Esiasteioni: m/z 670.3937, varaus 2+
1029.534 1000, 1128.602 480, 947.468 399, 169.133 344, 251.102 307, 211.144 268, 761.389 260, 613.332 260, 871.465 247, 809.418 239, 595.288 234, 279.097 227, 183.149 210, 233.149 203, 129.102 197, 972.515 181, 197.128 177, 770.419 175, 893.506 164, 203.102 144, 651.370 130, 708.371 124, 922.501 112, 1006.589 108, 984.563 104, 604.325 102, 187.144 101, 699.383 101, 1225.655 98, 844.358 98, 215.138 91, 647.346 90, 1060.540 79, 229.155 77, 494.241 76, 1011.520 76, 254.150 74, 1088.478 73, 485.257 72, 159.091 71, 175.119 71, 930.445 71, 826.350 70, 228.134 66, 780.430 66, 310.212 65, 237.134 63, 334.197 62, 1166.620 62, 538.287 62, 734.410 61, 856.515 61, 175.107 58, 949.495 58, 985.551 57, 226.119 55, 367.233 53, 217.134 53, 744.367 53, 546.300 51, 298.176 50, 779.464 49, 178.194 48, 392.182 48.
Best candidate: LNKPPETLITTI 85%
Modified residues: none
Formula: C61H106N14O19
Calculated monoisotopic mass: 1338.7759 Da
Bond coverage: 6 of 11
Organism: Homo sapiens
Peptide ends: one end was not made by the enzyme
Explained peaks:
m/z 215.14: y_2-H2O
m/z 228.13: b_2
m/z 233.15: y_2
m/z 334.20: y_3
m/z 780.43: b_7
m/z 893.51: b_8
m/z 984.56: y_9
m/z 1006.59: b_9

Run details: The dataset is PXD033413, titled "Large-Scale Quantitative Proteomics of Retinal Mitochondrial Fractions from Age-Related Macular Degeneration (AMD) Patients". The sample derives from Homo sapiens. The sample: material: retinal pigment epithelium, organelle-enriched fraction; clinical group: early AMD (Minnesota Grading System stage 2). Proteins were subjected to digestion with trypsin. The data come from Orbitrap Fusion Lumos.